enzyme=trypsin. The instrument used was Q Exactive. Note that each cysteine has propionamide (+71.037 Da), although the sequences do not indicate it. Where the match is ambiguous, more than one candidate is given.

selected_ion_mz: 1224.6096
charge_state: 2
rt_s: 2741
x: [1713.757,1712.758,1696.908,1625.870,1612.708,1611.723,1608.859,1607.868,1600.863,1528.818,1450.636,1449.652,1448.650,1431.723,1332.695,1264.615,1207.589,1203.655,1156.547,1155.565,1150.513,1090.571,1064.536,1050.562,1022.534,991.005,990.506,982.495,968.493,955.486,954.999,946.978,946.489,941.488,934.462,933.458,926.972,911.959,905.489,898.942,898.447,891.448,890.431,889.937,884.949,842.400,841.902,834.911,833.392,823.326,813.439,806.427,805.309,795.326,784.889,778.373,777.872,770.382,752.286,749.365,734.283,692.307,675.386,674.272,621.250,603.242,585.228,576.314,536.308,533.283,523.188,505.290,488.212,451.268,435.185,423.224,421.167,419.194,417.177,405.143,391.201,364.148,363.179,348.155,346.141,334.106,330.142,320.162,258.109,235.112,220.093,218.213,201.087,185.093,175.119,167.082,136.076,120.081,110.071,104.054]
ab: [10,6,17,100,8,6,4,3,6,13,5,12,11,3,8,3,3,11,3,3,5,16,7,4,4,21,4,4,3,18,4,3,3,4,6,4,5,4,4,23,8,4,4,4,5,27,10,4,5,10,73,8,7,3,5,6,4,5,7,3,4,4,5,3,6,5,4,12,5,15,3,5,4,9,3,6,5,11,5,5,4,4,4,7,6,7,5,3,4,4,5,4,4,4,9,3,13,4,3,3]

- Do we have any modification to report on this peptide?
  None to report.

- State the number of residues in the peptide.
  It contains 24 residues.

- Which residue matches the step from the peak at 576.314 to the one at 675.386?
  The gap equals 99.072 and corresponds to valine (V), which has a residue mass of 99.068.

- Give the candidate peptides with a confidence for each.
  MSDAPSYAPPVEIGQVMVGGTVSR - high, 90%

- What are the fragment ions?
  m/z 1625.870: y16
m/z 813.439: y16++
m/z 1696.908: y17
m/z 1090.571: y11
m/z 1528.818: y15
m/z 136.076: imm Y
m/z 576.314: y6
m/z 419.194: internal APSY
m/z 1203.655: y12
m/z 823.326: b8
m/z 175.119: y1
m/z 806.427: y8
m/z 1332.695: y13
m/z 752.286: b7
m/z 348.155: internal PSY
m/z 334.106: b3
m/z 423.224: internal PPVE
m/z 675.386: y7
m/z 536.308: internal PPVEI
m/z 405.143: b4
m/z 905.489: y9
m/z 1608.859: y16-NH3
m/z 185.093: internal PS
m/z 734.283: b7-H2O
m/z 1022.534: y20++
m/z 1607.868: y16-H2O
m/z 104.054: imm M
m/z 167.082: internal PS-H2O
Probably co-isolated: EAYAADITYGTNNEYGFDYLR (2+, m/z 1223.55): b2 201.087, b3 364.148, b4 435.185, y3 451.268, b6 621.250, y6 770.382, y12 1448.650, y14 1712.758